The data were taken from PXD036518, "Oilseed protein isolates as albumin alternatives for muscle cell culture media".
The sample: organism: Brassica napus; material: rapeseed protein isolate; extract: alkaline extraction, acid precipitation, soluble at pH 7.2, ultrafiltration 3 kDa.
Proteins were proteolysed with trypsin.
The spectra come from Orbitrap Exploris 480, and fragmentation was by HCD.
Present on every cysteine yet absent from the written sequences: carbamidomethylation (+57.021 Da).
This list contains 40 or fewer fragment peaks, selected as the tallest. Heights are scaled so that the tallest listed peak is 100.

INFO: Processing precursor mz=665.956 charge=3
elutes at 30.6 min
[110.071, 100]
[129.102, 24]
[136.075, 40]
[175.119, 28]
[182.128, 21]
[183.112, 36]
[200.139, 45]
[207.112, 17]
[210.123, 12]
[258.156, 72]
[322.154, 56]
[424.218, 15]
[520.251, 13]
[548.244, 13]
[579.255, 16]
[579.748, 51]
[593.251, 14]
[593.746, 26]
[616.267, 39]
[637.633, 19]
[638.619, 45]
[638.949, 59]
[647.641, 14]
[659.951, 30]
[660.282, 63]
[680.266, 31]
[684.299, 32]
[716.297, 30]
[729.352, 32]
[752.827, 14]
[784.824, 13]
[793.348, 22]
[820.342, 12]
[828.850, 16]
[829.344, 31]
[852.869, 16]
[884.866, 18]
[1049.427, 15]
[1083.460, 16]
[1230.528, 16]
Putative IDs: {"QVEAHHFCGHINEDM(ox)R": "confident, 99%"}
Molecular formula: C82H122N28O27S2
Theoretical neutral mass: 1994.8476 Da
Precursor neutral mass: 1994.846 Da
Peak annotations: imm H 110.071 | y1 175.119 | a2 200.139 | b2-H2O 210.123 | y2-CH4SO 258.156 | y2 322.154 | b5-NH3 548.244 | b10-H2O++ 593.251 | b10-NH3++ 593.746 | y5-CH4SO 616.267 | p-H2O+++ 659.951 | p-NH3+++ 660.282 | y5 680.266 | y11-CH4SO++ 684.299 | y11++ 716.297 | y6-CH4SO 729.352 | y12-CH4SO++ 752.827 | y12++ 784.824 | y6 793.348 | y13++ 820.342 | b14-H2O++ 828.850 | b14-NH3++ 829.344 | y14-CH4SO++ 852.869 | y14++ 884.866 | b9-NH3 1049.427 | y9-CH4SO 1083.460 | y10-CH4SO 1230.528